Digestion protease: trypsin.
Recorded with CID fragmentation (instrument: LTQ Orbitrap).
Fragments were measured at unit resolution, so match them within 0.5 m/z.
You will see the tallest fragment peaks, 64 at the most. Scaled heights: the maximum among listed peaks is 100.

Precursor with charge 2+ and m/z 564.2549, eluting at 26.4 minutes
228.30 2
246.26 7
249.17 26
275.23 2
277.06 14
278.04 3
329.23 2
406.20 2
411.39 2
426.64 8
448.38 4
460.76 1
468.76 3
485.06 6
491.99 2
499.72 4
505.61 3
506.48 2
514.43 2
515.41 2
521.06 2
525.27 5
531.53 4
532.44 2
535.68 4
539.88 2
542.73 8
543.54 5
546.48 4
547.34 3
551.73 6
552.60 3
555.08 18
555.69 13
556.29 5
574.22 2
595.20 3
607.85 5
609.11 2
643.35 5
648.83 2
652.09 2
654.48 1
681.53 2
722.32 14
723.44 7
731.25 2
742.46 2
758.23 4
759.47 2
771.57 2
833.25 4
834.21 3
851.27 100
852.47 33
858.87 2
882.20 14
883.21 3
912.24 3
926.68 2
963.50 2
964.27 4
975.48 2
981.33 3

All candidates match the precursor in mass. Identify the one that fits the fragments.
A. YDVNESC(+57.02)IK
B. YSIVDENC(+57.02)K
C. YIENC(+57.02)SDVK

Option C.

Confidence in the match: secure, 99%
Explained peaks:
851.27 y7
852.47 y7 isotope
249.17 a2
555.08 parent-H2O++
277.06 b2
722.32 y6
882.20 b7
246.26 y2
723.44 y6 isotope
833.25 y7-H2O
883.21 b7 isotope
981.33 b8
406.20 b3